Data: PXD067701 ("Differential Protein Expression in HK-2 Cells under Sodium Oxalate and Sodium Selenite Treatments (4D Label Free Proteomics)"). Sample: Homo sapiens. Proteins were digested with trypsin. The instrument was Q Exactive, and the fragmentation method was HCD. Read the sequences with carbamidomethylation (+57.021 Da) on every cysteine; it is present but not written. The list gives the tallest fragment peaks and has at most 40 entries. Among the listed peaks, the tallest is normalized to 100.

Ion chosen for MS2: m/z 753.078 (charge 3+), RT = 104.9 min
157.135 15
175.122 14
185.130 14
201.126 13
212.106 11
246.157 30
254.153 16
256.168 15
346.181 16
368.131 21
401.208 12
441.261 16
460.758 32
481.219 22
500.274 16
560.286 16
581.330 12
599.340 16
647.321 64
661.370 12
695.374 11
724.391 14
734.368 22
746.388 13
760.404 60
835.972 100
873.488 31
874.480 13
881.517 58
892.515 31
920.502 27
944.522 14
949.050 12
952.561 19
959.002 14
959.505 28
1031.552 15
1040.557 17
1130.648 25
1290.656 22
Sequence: ASIEVVKPMEAASAILSQADAR
Est. probability: 99%
Modified residues: none | Chemical formula: C96H165N27O33S | Calculated mass: 2256.1784 Da | Cleavages seen: 11 of 21 | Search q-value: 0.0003 | From protein: Guanine nucleotide-binding protein-like 3 (GNL3, Q9BVP2) | Species: Homo sapiens | Neutral mass: 2256.212 Da | Cleavage: one end was not made by the enzyme
Assigned peaks:
  175.122 y(1)
  246.157 y(2)
  254.153 b(3)-H2O
  401.208 b(4)
  500.274 b(5)
  560.286 y(5)
  581.330 b(6)-H2O
  599.340 b(6)
  647.321 y(6)
  760.404 y(7)
  873.488 y(8)
  920.502 y(18)-NH3++
  944.522 y(9)
  1031.552 y(10)